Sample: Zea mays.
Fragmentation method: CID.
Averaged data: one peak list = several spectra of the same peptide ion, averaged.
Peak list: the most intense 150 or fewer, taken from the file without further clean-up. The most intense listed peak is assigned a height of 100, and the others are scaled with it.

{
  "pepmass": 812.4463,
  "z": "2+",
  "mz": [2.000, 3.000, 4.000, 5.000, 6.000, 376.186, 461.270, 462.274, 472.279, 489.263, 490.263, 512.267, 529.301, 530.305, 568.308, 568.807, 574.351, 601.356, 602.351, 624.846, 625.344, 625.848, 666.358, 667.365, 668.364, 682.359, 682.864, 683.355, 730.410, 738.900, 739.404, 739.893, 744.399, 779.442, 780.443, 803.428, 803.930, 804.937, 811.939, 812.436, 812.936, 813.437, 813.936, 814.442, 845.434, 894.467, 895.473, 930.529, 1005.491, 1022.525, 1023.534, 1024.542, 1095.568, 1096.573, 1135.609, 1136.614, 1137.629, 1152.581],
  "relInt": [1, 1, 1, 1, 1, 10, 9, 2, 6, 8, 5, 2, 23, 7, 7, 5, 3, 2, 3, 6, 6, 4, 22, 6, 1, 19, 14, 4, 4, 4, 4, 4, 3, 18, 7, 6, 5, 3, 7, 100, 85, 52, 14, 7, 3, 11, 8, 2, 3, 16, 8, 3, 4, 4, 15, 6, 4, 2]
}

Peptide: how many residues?
The peptide has 14 residues.

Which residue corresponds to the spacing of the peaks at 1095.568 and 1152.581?
Subtraction gives 57.013, which matches the residue mass of glycine (G) (57.021).

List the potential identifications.
- FLN(deam)ILQDLHGPSLR, secure

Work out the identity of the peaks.
812.436 [parent++], 812.936 [parent++ 13C], 813.437 [parent++ 13C2], 529.301 [y5], 666.358 [y6], 682.359 [y12++], 779.442 [y7], 1022.525 [y9], 1135.609 [y10], 813.936 [parent++ 13C3], 682.864 [y12++ 13C], 894.467 [y8], 376.186 [b3], 461.270 [a4], 895.473 [y8 13C], 489.263 [b4], 1023.534 [y9 13C], 780.443 [y7 13C], 568.308 [y10++], 530.305 [y5 13C], 667.365 [y6 13C], 625.344 [y11++ 13C], 1136.614 [y10 13C], 624.846 [y11++], 803.428 [parent-H2O++], 472.279 [y4], 568.807 [y10++ 13C], 490.263 [b4 13C], 803.930 [parent-H2O++ 13C], 625.848 [y11++ 13C2], 1137.629 [y10 13C2], 739.404 [y13++ 13C], 738.900 [y13++], 739.893 [y13++ 13C2], 683.355 [y12++ 13C2], 1096.573 [b9 13C], 730.410 [b6], 1095.568 [b9], 574.351 [a5], 602.351 [b5], 1024.542 [y9 13C2], 1005.491 [y9-NH3], 845.434 [b7], 462.274 [a4 13C], 1152.581 [b10], 512.267 [y5-NH3], 668.364 [y6 13C2]